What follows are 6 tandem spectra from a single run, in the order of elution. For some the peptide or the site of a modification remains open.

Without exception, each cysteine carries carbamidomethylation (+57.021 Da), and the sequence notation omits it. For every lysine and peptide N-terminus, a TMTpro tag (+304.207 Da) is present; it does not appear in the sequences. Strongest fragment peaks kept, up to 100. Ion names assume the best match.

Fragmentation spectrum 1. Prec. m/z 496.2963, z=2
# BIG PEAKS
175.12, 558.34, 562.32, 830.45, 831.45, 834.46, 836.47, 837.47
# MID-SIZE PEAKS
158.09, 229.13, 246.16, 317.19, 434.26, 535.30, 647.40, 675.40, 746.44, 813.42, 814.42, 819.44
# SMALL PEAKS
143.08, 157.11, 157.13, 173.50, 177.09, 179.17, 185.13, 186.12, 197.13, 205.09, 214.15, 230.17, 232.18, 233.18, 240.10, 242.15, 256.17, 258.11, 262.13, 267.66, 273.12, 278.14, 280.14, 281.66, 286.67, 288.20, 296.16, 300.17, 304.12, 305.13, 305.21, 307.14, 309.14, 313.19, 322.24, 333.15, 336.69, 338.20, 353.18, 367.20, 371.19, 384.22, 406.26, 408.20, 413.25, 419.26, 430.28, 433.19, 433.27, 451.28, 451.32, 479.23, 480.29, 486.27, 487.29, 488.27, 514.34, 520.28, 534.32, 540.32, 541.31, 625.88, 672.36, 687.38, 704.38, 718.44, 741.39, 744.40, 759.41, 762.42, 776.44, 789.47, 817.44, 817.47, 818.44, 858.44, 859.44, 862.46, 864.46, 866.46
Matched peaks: y1 at 175.12, b3 at 562.32, y6 at 558.34, b4 at 675.40, b1 at 434.26, y1-NH3 at 158.09, b5 at 746.44, y2-NH3 at 229.13, y2 at 246.16, y3 at 317.19, a4 at 647.40, y3-NH3 at 300.17, cleaved tag at 305.21, a1 at 406.26, internal AGL at 242.15, internal AGLA at 313.19, y4 at 430.28, y6-NH3 at 541.31, b6 at 817.47, y4-NH3 at 413.25, a3 at 534.32, y1-H2O at 157.11, internal LAA at 256.17, a5 at 718.44, a6 at 789.47
Interpretation: EAGLAAR
Chance of being right: 0.90
Share of listed intensity explained: 38%
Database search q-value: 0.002

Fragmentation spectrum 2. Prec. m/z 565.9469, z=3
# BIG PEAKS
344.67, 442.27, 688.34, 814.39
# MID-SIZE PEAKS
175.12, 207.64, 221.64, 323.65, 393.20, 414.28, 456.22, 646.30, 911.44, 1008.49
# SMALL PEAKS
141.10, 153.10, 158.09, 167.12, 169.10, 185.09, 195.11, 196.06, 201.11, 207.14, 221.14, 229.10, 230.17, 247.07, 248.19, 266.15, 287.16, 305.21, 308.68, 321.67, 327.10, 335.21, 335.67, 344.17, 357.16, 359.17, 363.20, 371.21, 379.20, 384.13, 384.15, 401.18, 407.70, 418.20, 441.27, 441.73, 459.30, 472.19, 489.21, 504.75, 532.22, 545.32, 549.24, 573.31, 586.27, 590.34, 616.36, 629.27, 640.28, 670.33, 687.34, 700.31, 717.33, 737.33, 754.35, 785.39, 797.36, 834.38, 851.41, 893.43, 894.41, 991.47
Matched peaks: b3^2 at 344.67, y7 at 814.39, b1 at 442.27, b3 at 688.34, y5 at 646.30, y8^2 at 456.22, b1^2 at 221.64, y8 at 911.44, y1 at 175.12, y9 at 1008.49, a1 at 414.28, b4^2 at 393.20, y5^2 at 323.65, y6 at 717.33, y7^2 at 407.70, internal PP-CO at 167.12, y5-NH3 at 629.27, b2 at 573.31, cleaved tag at 305.21, internal PPA at 266.15, internal PA at 169.10, internal PA-CO at 141.10, internal PP at 195.11, internal PPPA at 363.20, internal PMQD at 472.19, b2^2 at 287.16, internal PMQ at 357.16, y4 at 549.24, b3-H2O^2 at 335.67, y7-NH3 at 797.36, y3 at 418.20, y8-NH3 at 894.41, internal PM-CO at 201.11, y9^2 at 504.75, a2 at 545.32, internal MD at 247.07, b4 at 785.39, internal PM at 229.10, y1-NH3 at 158.09, y6^2 at 359.17, y9-NH3 at 991.47, y3-NH3 at 401.18, internal PAPMQD at 640.28, y4-NH3 at 532.22, y6-NH3 at 700.31, y8-H2O at 893.43, b3-H2O at 670.33, b5^2 at 441.73
Interpretation: HMDPPPAPMQDR
Chance of being right: 0.99
Share of listed intensity explained: 87%
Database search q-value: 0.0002

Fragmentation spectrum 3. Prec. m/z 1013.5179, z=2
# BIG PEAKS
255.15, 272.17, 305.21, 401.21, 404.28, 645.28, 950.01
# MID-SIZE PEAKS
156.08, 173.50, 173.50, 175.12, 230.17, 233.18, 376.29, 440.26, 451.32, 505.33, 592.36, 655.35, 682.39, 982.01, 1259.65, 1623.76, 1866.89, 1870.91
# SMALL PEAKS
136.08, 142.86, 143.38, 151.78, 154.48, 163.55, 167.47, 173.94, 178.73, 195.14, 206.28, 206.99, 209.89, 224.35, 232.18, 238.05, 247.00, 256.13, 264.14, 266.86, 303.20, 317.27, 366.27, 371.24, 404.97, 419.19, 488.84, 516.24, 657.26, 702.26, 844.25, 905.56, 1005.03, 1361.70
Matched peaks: y2 at 272.17, b1 at 404.28, y5 at 645.28, y3 at 401.21, cleaved tag at 305.21, y2-NH3 at 255.15, y1 at 175.12, a1 at 376.29, b2 at 505.33, b3 at 592.36, y4 at 516.24, imm(Y) at 136.08
Interpretation: VTSPTTYVLDEDEPR
Chance of being right: 0.98
Share of listed intensity explained: 46%
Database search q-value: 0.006

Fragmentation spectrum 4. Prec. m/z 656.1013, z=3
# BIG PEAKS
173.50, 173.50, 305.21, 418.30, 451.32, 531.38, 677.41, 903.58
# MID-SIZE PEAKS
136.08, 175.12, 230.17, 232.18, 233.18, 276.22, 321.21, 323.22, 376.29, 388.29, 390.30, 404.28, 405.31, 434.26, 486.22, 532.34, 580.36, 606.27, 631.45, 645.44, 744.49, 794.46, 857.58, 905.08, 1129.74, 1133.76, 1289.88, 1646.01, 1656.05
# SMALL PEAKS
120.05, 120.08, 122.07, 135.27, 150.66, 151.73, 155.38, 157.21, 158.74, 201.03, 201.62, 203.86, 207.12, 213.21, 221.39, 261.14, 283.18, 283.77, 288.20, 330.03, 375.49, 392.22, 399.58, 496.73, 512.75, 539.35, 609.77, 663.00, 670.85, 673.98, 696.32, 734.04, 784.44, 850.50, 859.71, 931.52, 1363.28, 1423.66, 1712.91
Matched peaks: y3 at 677.41, y1 at 451.32, cleaved tag at 305.21, b1 at 418.30, b2 at 531.38, b6^2 at 645.44, a1 at 390.30, b5 at 857.58, b4 at 744.49, b6 at 1289.88, y2 at 580.36
Interpretation: LIVNLKPEK
Chance of being right: 0.95
Share of listed intensity explained: 31%
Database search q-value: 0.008

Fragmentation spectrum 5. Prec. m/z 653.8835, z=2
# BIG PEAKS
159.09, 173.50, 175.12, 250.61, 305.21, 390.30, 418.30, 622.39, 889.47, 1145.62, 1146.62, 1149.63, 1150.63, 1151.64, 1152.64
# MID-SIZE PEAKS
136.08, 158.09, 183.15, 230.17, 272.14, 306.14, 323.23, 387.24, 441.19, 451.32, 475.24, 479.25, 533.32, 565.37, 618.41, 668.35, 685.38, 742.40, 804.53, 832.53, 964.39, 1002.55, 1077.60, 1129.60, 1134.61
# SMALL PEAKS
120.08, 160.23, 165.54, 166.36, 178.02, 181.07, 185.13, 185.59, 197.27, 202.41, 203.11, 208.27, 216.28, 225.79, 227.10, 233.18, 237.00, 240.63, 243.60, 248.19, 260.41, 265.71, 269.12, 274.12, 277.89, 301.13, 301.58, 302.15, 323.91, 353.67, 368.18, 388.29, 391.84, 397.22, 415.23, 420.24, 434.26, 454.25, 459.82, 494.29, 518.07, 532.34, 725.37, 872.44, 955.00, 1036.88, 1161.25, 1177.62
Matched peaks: y1 at 175.12, b1 at 418.30, y7 at 889.47, b3 at 622.39, a1 at 390.30, cleaved tag at 305.21, imm(W) at 159.09, b5 at 832.53, y2-NH3 at 272.14, y6 at 742.40, b2 at 565.37, y1-NH3 at 158.09, a5 at 804.53, y3 at 475.24, y5-NH3 at 668.35, y5 at 685.38, internal FGP at 302.15, y7-NH3 at 872.44, y6-NH3 at 725.37, internal GPIW at 454.25, internal FGPI at 415.23, internal PIW at 397.22, imm(F) at 120.08
Interpretation: IFGPIWNR
Chance of being right: 0.70

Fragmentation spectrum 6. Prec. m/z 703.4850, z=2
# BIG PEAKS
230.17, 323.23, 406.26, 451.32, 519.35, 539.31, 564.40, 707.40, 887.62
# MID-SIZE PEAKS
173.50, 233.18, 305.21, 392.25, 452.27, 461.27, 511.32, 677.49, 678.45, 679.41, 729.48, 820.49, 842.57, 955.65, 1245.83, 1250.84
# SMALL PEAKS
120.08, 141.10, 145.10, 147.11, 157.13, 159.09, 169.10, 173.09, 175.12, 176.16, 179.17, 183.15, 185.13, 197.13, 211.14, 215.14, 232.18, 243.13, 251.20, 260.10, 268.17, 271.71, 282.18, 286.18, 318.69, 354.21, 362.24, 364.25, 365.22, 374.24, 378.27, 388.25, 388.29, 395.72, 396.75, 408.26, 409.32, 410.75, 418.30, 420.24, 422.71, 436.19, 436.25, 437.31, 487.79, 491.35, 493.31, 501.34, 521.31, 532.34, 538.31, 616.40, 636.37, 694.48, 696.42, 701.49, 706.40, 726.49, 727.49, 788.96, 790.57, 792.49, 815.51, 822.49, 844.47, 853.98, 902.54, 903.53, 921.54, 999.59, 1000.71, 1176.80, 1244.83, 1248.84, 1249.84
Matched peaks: y1 at 451.32, b1 at 406.26, y5 at 887.62, b2 at 519.35, y2 at 564.40, cleaved tag at 305.21, y3 at 677.49, b4 at 729.48, b5 at 842.57, b6 at 955.65, b2-H2O at 501.34, a4 at 701.49, a2 at 491.35, b3 at 616.40, a1 at 378.27, y6 at 1000.71, internal LPIL at 437.31, y4 at 790.57, precursor-H2O^2 at 694.48
Interpretation: TLPILLK
Chance of being right: 0.75
Also possible: TLPLLLK [0.10]

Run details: The specimen is from Rattus norvegicus. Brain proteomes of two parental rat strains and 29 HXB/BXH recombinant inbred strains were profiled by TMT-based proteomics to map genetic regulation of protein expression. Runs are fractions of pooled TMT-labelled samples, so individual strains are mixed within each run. Experimental condition: material: whole brain. Digestion of the proteins employed trypsin. For these measurements the instrument was Orbitrap Fusion and fragmentation was done by HCD.